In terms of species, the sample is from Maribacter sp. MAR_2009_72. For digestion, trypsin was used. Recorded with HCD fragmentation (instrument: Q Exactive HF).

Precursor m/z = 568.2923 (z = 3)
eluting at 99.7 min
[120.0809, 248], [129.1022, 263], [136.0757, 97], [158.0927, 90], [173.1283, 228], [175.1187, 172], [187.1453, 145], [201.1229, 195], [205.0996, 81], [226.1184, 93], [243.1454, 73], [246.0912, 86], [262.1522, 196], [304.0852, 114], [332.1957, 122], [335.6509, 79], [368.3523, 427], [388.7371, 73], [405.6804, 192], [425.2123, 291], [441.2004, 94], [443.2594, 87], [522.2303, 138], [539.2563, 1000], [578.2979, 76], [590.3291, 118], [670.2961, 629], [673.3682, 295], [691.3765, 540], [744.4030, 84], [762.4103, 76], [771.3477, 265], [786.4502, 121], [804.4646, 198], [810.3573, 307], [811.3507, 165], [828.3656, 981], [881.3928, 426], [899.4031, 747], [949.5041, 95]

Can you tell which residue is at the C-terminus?
Arginine (R).

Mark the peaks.
120.0809: Imm-F
136.0757: Imm-Y
158.0927: y1-NH3
173.1283: a2
175.1187: y1
201.1229: b2
243.1454: internal-NK
246.0912: internal-MN
262.1522: y2
335.6509: y5^2+
405.6804: y7-H2O^2+
425.2123: y3
441.2004: y8-H2O^2+
443.2594: b4
522.2303: y4-NH3
539.2563: y4
590.3291: b5
670.2961: y5
673.3682: b6-H2O
691.3765: b6
771.3477: y6
786.4502: b7-H2O
804.4646: b7
810.3573: y7-H2O
828.3656: y7
881.3928: y8-H2O
899.4031: y8

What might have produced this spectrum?
1. LSNKFTIAGTMNYSR (prob. 0.99)